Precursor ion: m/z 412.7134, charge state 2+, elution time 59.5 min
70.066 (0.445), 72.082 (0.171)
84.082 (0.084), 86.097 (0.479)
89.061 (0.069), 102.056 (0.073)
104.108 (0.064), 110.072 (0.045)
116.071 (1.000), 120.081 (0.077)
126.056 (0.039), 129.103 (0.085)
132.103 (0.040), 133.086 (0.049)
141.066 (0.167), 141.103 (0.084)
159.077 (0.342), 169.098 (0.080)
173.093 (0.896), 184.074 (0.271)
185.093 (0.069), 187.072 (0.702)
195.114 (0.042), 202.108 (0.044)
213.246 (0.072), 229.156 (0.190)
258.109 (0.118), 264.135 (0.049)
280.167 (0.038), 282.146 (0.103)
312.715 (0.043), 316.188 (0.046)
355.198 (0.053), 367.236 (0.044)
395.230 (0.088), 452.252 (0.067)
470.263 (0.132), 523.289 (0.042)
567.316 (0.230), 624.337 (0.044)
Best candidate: GEAPPSLGP
Chance of being right: 99%
Molecular formula: C36H57N9O13 | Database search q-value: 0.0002 | Protein match: Polyamine deacetylase HDAC10 (HDAC10, Q969S8) | Residues: 627-635 | Protein's organism: Homo sapiens | Measured neutral mass: 823.412 Da
Explained peaks: 116.071 (y1); 173.093 (y2); 187.072 (b2); 86.097 (immonium L/I); 70.066 (immonium P); 159.077 (a2); 567.316 (y6); 470.263 (y5); 258.109 (b3); 282.146 (int. PPS); 395.230 (int. PPSL); 141.103 (int. AP-CO); 169.098 (int. AP); 102.056 (immonium E); 185.093 (int. PS); 452.252 (y5-H2O); 355.198 (y4-H2O); 264.135 (int. PPS-H2O); 195.114 (int. PP)

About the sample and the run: Taxonomy: Homo sapiens. Conditions of this sample: strain: HAP1; material: cultured cells; extract: HLA class I immunopeptides (W6/32 immunoprecipitation). The workflow contained no protease digestion step. Fragmentation: HCD; instrument: Q Exactive HF.